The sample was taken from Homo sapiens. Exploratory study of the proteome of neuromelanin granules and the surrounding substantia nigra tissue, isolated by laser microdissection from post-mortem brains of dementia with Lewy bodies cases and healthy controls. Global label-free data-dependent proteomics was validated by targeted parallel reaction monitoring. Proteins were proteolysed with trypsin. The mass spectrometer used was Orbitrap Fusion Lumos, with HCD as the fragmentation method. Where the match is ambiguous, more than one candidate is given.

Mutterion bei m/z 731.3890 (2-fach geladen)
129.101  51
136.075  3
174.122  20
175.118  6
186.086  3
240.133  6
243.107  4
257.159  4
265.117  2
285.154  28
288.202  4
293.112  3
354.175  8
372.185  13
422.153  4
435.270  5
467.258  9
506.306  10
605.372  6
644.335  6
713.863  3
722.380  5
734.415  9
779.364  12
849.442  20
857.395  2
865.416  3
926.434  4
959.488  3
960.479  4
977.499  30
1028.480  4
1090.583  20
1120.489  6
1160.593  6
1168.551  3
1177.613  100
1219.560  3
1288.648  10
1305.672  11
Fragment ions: 1177.613 [y10], 129.101 [a1], 977.499 [y8], 285.154 [b2], 1090.583 [y9], 849.442 [y7], 372.185 [b3], 1305.672 [y11], 1288.648 [y11-NH3], 506.306 [y4], 734.415 [y6], 467.258 [b4-H2O], 354.175 [b3-H2O], 1160.593 [y10-NH3], 605.372 [y5], 644.335 [y11-H2O^2], 175.118 [y1], 435.270 [y3], 722.380 [prec-H2O^2], 288.202 [y2], 257.159 [a2], 960.479 [y8-NH3], 959.488 [y8-H2O], 857.395 [b7]
Plausible peptides:
  (cam)-VQSLQDEVAFLR, 85%
Mods: carbamidomethylation on the N-terminus; Mass error: +0.8 ppm; Cleavages seen: 11 of 11; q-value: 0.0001; Observed mass: 1460.763 Da; Order taken from the database: none